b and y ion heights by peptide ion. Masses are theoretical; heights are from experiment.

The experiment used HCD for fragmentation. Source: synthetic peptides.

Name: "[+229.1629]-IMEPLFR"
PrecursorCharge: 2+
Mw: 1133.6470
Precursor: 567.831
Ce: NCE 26
Mz: [175.119,322.187,343.254,474.295,532.324,603.337,661.367,700.390,792.407,813.474,960.543]
h: [490,30,260,100,869,999,50,40,340,450,330]
annotation: ["y(1)","y(2)","b(1)","b(2)","y(4)","b(3)","y(5)","b(4)","y(6)","b(5)","b(6)"]

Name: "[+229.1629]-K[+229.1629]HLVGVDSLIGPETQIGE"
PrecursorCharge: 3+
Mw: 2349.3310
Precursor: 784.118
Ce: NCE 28
Mz: [148.060,205.082,318.166,419.289,446.225,468.823,546.868,547.272,587.428,604.382,647.898,704.440,760.982,773.368,789.493,830.389,902.540,936.639,953.064,1017.093,1407.872,1520.956]
h: [40,60,90,10,20,30,20,10,10,110,120,569,999,10,579,40,140,10,80,150,10,10]
annotation: ["y(1)","y(2)","y(3)","b(3)(2+)","y(4)","b(4)(2+)","b(6)(2+)","y(5)","b(1)","b(7)(2+)","b(8)(2+)","b(9)(2+)","b(10)(2+)","y(7)","b(11)(2+)","y(8)","b(13)(2+)","b(4)","b(14)(2+)","b(15)(2+)","b(9)","b(10)"]

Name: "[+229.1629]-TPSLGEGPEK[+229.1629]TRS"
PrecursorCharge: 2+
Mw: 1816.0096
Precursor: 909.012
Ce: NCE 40
Mz: [262.151,331.218,363.199,502.290,515.303,628.387,651.864,685.408,720.457,743.907,814.451,856.491,871.472,946.552,1003.573,1189.637,1302.721,1486.806]
h: [50,999,40,60,150,70,30,70,180,280,150,90,40,40,360,150,50,220]
annotation: ["y(2)","b(1)","y(3)","y(7)(2+)","b(3)","b(4)","y(10)(2+)","b(5)","y(4)","y(12)(2+)","b(6)","b(12)(2+)","b(7)","y(6)","y(7)","y(9)","y(10)","y(12)"]

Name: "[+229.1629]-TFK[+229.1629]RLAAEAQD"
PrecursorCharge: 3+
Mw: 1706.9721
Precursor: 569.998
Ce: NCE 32
Mz: [134.045,262.103,331.218,333.140,496.326,588.387,623.905,688.427,723.945,787.975]
h: [615,384,154,77,154,77,77,999,922,307]
annotation: ["y(1)","y(2)","b(1)","y(3)","b(4)(2+)","b(6)(2+)","b(7)(2+)","b(8)(2+)","b(9)(2+)","b(10)(2+)"]

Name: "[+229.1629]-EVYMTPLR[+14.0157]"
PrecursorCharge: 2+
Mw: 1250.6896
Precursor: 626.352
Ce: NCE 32
Mz: [189.135,302.219,359.213,399.271,458.281,500.319,621.345,631.360,752.385,794.423,853.433,893.491,950.485,1063.570]
h: [999,20,559,120,310,80,330,130,280,240,539,290,20,270]
annotation: ["y(1)","y(2)","b(1)","y(3)","b(2)","y(4)","b(3)","y(5)","b(4)","y(6)","b(5)","y(7)","b(6)","b(7)"]

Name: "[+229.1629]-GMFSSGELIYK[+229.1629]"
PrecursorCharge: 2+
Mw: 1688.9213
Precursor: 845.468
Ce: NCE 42
Mz: [287.192,376.276,418.232,539.339,565.301,652.333,652.423,739.365,765.507,796.386,894.550,925.429,951.571,1038.513,1125.635,1151.597,1314.660]
h: [959,859,929,799,480,290,180,170,120,300,20,999,60,430,40,130,20]
annotation: ["b(1)","y(1)","b(2)","y(2)","b(3)","b(4)","y(3)","b(5)","y(4)","b(6)","y(5)","b(7)","y(6)","b(8)","y(8)","b(9)","b(10)"]

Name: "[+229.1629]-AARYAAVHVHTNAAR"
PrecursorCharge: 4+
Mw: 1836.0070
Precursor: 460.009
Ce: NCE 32
Mz: [175.119,264.676,301.207,317.193,335.175,357.208,384.709,417.245,431.236,435.917,466.779,507.614,531.293,532.284,535.309,554.972,573.810,584.843,655.342,669.343,932.552]
h: [128,51,26,26,307,102,77,51,154,51,230,51,51,435,999,26,26,307,26,179,51]
annotation: ["y(1)","b(3)(2+)","b(1)","y(3)","y(6)(2+)","b(8)(3+)","y(7)(2+)","b(6)(2+)","y(4)","b(10)(3+)","b(7)(2+)","b(12)(3+)","b(13)(3+)","y(5)","b(8)(2+)","b(14)(3+)","y(11)(2+)","b(9)(2+)","y(12)(2+)","y(6)","b(7)"]

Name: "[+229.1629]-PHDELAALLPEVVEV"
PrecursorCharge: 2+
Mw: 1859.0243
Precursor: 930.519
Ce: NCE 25
Mz: [247.129,346.197,445.266,464.282,482.258,538.801,579.309,595.343,643.869,671.361,708.390,757.924,784.445,807.459,821.435,871.980,892.473,963.510,1076.594,1189.678,1415.773,1514.842,1613.910]
h: [20,30,20,20,250,539,20,360,20,410,320,280,80,170,30,170,50,120,300,999,30,30,20]
annotation: ["y(2)","y(3)","y(4)","b(2)","b(7)(2+)","b(8)(2+)","b(3)","b(9)(2+)","b(10)(2+)","y(6)","b(11)(2+)","b(12)(2+)","y(7)","b(13)(2+)","b(5)","b(14)(2+)","b(6)","b(7)","b(8)","b(9)","b(11)","b(12)","b(13)"]

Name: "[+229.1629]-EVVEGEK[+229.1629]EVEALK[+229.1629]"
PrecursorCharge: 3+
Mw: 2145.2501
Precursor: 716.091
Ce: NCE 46
Mz: [359.213,376.276,458.281,459.279,489.360,557.350,560.397,615.361,637.908,679.882,686.392,689.440,729.416,730.940,743.414,788.508,793.938,795.461,829.456,872.456,917.551]
h: [999,440,519,110,150,220,170,40,30,90,160,110,30,30,70,70,50,10,10,80,30]
annotation: ["b(1)","y(1)","b(2)","y(6)(2+)","y(2)","b(3)","y(3)","b(7)(2+)","y(7)(2+)","b(8)(2+)","b(4)","y(4)","b(9)(2+)","y(9)(2+)","b(5)","y(5)","b(10)(2+)","y(10)(2+)","b(11)(2+)","b(6)","y(6)"]

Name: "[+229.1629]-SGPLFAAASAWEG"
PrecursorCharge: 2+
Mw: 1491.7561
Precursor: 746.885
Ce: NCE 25
Mz: [205.082,391.161,549.230,584.361,731.429,802.466,873.503,944.540,1031.572,1102.609,1288.689]
h: [49,268,61,85,171,207,244,305,268,999,110]
annotation: ["y(2)","y(3)","y(5)","b(4)","b(5)","b(6)","b(7)","b(8)","b(9)","b(10)","b(11)"]

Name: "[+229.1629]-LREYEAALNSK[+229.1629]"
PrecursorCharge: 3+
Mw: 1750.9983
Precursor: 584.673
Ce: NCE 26
Mz: [289.179,314.703,376.276,460.756,463.308,496.274,531.793,577.351,588.335,645.356,688.872,690.435,761.472,832.509,920.504,991.541,1062.578,1175.662]
h: [48,48,190,285,476,285,761,999,951,428,95,285,95,143,48,95,238,48]
annotation: ["y(3)(2+)","b(3)(2+)","y(1)","b(5)(2+)","y(2)","b(6)(2+)","b(7)(2+)","y(3)","b(8)(2+)","b(9)(2+)","b(10)(2+)","y(4)","y(5)","y(6)","b(5)","b(6)","b(7)","b(8)"]

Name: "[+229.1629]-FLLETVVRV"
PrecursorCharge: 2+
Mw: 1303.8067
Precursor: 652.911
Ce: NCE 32
Mz: [274.187,377.239,408.253,490.323,573.372,594.371,702.414,732.449,815.499,833.497,932.565,1031.634]
h: [170,999,220,490,689,919,260,599,629,519,490,220]
annotation: ["y(2)","b(1)","y(7)(2+)","b(2)","y(5)","b(8)(2+)","y(6)","b(4)","y(7)","b(5)","b(6)","b(7)"]

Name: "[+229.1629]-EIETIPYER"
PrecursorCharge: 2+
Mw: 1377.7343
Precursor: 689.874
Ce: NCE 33
Mz: [175.119,304.162,359.213,467.225,472.297,564.278,601.339,677.362,702.387,778.409,815.471,907.452,912.524,1020.536,1075.587,1204.630]
h: [989,60,679,20,250,529,440,100,999,320,759,200,20,290,40,110]
annotation: ["y(1)","y(2)","b(1)","y(3)","b(2)","y(4)","b(3)","y(5)","b(4)","y(6)","b(5)","y(7)","b(6)","y(8)","b(7)","b(8)"]